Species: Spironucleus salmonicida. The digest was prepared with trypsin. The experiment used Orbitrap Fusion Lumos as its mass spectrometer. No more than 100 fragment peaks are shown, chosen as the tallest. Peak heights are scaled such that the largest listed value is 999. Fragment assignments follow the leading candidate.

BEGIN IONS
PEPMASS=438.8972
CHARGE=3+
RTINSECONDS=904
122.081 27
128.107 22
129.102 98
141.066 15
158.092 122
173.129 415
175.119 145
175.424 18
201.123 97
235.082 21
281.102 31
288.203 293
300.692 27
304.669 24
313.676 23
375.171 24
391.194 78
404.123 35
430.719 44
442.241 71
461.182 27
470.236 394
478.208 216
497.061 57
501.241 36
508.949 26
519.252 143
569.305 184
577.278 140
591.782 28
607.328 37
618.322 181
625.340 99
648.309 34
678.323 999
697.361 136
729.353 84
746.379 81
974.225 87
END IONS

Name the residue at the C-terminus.
Arginine, R.

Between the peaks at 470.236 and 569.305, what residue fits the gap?
A residue mass of 99.068, that of valine (V), matches the observed gap of 99.069.

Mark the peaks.
- y1, 175.119
- y3, 391.194
- y4, 519.252
- y5, 618.322
- y6, 746.379
- b4, 470.236
- b5, 569.305
- b6, 697.361
- y1-NH3, 158.092
- y4-H2O, 501.241
- y6-NH3, 729.353
- a4, 442.241

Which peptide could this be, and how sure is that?
RSPEVQVQTDR
How sure: near certain, 99%

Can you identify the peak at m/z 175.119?
m/z 175.119 is y1: the last residue (R), charge 1+.

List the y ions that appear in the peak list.
y1, y3, y4, y5 and y6.

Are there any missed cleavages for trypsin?
No cut occurred after R1, so the count is 1.

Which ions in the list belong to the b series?
b4, b5 and b6.